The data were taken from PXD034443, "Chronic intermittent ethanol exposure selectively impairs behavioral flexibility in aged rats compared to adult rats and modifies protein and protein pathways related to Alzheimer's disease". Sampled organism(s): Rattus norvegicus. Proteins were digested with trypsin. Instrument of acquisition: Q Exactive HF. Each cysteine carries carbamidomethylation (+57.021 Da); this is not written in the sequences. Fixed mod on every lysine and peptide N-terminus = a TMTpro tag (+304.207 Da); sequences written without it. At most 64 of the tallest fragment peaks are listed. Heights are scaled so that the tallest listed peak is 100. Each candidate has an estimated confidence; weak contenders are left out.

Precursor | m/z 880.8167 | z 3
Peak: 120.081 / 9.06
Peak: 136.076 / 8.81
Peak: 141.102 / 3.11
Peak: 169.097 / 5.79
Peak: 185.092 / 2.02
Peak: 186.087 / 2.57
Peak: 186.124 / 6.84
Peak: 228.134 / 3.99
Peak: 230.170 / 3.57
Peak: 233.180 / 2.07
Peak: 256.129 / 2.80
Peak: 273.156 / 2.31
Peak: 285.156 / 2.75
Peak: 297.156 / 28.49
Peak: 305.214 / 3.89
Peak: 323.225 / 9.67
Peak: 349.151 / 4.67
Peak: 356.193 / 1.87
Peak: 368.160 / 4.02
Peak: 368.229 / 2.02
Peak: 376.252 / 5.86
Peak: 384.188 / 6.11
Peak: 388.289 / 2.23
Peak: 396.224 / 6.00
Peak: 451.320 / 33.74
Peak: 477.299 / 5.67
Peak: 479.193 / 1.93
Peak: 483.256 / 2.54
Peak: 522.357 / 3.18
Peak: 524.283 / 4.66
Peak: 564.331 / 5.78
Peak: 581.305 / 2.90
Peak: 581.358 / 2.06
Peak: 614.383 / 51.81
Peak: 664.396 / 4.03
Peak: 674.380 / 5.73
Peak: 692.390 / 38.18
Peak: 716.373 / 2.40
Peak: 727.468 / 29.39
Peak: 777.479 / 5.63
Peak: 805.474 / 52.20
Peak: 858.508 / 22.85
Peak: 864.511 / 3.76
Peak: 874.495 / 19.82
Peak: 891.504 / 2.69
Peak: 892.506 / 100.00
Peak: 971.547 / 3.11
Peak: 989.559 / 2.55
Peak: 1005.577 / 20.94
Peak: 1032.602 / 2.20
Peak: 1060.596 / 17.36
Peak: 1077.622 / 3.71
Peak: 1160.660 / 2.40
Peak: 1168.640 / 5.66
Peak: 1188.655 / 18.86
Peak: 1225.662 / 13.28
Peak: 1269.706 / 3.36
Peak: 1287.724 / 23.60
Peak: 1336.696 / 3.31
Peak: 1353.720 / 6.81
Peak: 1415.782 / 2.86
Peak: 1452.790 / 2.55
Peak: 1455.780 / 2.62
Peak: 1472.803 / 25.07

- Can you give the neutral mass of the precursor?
  From (m/z − 1.00728) × 3 we get 2639.428 Da.

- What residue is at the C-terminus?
  The residue is lysine (K).

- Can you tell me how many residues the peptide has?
  Residues: 18.

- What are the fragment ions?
  451.320 is y1; 614.383 is y2; 727.468 is y3; 858.508 is y4; 1005.577 is y5; 1168.640 is y6; 1225.662 is y7; 1353.720 is y8; 1452.790 is y9; 376.252 is b1; 477.299 is b2; 564.331 is b3; 692.390 is b4; 805.474 is b5; 892.506 is b6; 989.559 is b7; 1060.596 is b8; 1188.655 is b9; 1287.724 is b10; 1415.782 is b11; 1472.803 is b12; 1336.696 is y8-NH3; 674.380 is b4-H2O; 874.495 is b6-H2O; 971.547 is b7-H2O; 1269.706 is b10-H2O; 1455.780 is b12-NH3; 664.396 is a4; 777.479 is a5; 864.511 is a6; 1032.602 is a8; 1160.660 is a9; 141.102 is internal-PA-CO; 169.097 is internal-PA; 185.092 is internal-SP; 186.087 is internal-QG; 228.134 is internal-QV; 256.129 is internal-SPA; 285.156 is internal-VQG; 297.156 is internal-PAQ; 349.151 is internal-QGY; 356.193 is internal-QVQ; 368.160 is internal-GYF; 384.188 is internal-SPAQ; 396.224 is internal-PAQV; 524.283 is internal-PAQVQ; 581.305 is internal-PAQVQG; 120.081 is imm(F); 136.076 is imm(Y); 305.214 is cleaved tag

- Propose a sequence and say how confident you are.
  1. ATSQISPAQVQGYFMLYK (99%)

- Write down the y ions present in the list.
  y1, y2, y3, y4, y5, y6, y7, y8 and y9.

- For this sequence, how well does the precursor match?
  m/z calculated: 880.8166. Resulting error: +0.2 ppm.

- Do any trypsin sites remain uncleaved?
  Missed sites: 0.

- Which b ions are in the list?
  b1, b2, b3, b4, b5, b6, b7, b8, b9, b10, b11 and b12.